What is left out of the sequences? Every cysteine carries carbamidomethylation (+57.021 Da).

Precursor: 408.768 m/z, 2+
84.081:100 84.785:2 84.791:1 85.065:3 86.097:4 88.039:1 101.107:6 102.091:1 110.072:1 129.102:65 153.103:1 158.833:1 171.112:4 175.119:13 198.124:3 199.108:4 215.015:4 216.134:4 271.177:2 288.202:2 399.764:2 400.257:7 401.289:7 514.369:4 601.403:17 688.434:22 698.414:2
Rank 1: KSSIIIR
Reliability: 99%
Elemental formula: C36H69N11O10
Interpreted peaks: Imm-K-NH3 = 84.081, Imm-L/I = 86.097, a1 = 101.107, y1 = 175.119, b2-H2O = 198.124, b2-NH3 = 199.108, b2 = 216.134, y2-NH3 = 271.177, y2 = 288.202, parent-H2O^2+ = 399.764, parent-NH3^2+ = 400.257, y3 = 401.289, y4 = 514.369, y5 = 601.403, y6 = 688.434

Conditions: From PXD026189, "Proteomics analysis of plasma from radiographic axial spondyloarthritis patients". This sample is of Homo sapiens origin. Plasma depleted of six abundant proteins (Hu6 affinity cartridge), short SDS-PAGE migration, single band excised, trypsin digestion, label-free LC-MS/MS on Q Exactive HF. Experimental condition: material: depleted plasma; treatment: adalimumab; clinical group: axial spondyloarthritis, non-responder. Enzyme used for proteolysis: trypsin. Measured on Q Exactive HF.